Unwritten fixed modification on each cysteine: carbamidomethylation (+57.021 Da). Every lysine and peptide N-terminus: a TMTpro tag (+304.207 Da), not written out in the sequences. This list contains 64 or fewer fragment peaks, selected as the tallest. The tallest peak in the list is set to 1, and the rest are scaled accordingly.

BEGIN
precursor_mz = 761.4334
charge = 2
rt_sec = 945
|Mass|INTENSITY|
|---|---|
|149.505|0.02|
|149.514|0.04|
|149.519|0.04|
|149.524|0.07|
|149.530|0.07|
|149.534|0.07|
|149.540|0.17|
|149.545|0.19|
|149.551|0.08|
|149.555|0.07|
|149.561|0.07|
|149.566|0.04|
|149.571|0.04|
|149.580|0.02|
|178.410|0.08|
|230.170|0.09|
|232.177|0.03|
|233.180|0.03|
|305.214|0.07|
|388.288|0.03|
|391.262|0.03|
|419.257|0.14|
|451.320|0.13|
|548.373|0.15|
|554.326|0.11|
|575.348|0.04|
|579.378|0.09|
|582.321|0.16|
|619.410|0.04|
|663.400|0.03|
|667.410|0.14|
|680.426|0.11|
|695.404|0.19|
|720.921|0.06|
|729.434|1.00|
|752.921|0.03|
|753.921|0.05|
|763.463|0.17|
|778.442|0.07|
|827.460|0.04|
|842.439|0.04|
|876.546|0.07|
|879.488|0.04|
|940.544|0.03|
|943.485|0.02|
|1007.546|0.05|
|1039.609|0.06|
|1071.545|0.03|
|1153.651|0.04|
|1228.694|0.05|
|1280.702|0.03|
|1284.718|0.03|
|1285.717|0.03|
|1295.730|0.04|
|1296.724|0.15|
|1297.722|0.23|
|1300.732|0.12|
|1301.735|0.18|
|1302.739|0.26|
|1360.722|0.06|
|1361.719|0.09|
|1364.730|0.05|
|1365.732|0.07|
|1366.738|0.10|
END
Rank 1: NYIM[Oxidation]TQK, probability 99%
Modifications: oxidation on M4
Molecular formula: C55[13C]14H114N12[15N]4O19S
Mass error: +0.3 ppm
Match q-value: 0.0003
Protein's organism: Homo sapiens
Precursor neutral mass: 1520.852 Da
Residues the ladder does not order: none
Interpreted peaks: 305.214 [intact tag], 391.262 [a1], 419.257 [b1], 451.320 [y1], 554.326 [a2], 579.378 [y2], 582.321 [b2], 663.400 [y3-NH3], 667.410 [a3], 680.426 [y3], 695.404 [b3], 729.434 [prec-CH4SO++], 752.921 [prec-NH3++], 763.463 [y4-CH4SO], 778.442 [b4-CH4SO], 827.460 [y4], 842.439 [b4], 876.546 [y5-CH4SO], 879.488 [b5-CH4SO], 940.544 [y5], 943.485 [b5], 1007.546 [b6-CH4SO], 1039.609 [y6-CH4SO], 1071.545 [b6]

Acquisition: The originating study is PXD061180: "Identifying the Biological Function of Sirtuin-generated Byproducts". This sample is of Homo sapiens origin. Sample details: strain: HCT116; material: cell lysate; extract: soluble fraction after 48-58 °C heat gradient; multiplexed treatments: water control, O-acetyl-ADP-ribose, ADP-ribose, nicotinamide, NAD, AMP (1 mM each). The digestion used trypsin. The mass spectrometer used was Orbitrap Fusion Lumos, with HCD as the fragmentation method.